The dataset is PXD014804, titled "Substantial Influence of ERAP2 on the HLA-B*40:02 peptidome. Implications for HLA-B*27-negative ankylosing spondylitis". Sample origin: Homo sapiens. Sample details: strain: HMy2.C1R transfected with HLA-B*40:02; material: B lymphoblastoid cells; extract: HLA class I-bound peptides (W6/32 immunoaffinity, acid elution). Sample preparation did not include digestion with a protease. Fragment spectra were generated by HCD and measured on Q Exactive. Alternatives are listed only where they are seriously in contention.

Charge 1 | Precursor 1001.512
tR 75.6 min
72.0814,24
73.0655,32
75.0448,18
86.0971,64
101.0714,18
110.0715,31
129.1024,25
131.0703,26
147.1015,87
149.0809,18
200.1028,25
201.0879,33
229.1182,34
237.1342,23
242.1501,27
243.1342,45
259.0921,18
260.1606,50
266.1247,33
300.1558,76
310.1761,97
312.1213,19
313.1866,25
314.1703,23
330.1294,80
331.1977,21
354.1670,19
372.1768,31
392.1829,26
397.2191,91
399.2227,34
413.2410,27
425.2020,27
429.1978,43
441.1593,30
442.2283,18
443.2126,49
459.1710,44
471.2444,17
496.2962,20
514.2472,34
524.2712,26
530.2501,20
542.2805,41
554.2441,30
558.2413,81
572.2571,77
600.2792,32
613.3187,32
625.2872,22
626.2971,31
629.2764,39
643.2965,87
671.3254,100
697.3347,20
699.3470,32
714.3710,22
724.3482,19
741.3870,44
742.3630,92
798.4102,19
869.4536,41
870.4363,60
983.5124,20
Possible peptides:
1) VEAEELAQL, 75%
2) VAEIEEALQ, 25%
Observed mass: 1000.505 Da
Peak labels under the best match:
72.08 → immonium V
86.10 → immonium L/I
101.07 → immonium Q
229.12 → b2+
242.15 → y2-H2O+
260.16 → y2+
300.16 → b3+
312.12 → EAE-H2O internal
313.19 → y3-H2O+
314.17 → ELA internal
330.13 → EAE internal
331.20 → y3+
354.17 → EEL-H2O internal
372.18 → EEL internal
429.20 → b4+
442.23 → ELAQ internal
443.21 → AEEL internal
459.17 → EAEE internal
530.25 → a5+
558.24 → b5+
671.33 → b6+
714.37 → a7+
724.35 → b7-H2O+
742.36 → b7+
983.51 → p-H2O+